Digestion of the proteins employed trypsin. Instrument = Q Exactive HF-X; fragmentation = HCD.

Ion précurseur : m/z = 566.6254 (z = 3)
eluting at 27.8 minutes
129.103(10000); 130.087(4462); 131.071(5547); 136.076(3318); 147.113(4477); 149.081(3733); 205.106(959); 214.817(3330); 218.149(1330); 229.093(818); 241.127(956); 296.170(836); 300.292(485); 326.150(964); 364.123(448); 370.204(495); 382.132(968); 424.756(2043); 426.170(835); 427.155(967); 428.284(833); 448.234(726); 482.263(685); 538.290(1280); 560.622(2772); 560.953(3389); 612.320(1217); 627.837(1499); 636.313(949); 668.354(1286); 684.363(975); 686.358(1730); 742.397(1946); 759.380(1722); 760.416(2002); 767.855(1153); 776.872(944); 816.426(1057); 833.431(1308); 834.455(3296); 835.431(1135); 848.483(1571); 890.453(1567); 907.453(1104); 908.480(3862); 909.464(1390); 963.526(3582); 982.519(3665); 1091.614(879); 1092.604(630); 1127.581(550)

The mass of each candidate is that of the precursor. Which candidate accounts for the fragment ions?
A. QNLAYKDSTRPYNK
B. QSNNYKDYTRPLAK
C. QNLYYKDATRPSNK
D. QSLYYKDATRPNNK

Option B: QSNNYKDYTRPLAK.

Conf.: 99%
Fragment assignments: 129.10 y1-H2O, 130.09 y1-NH3, 136.08 imm Y, 147.11 y1, 218.15 y2, 424.76 y7++, 426.17 b4-H2O, 427.16 b4-NH3, 428.28 y4, 482.26 y8++, 560.62 precursor-H2O+++, 560.95 precursor-NH3+++, 627.84 y10++, 767.86 b13-NH3++, 776.87 y13-NH3++, 848.48 y7, 963.53 y8, 1091.61 y9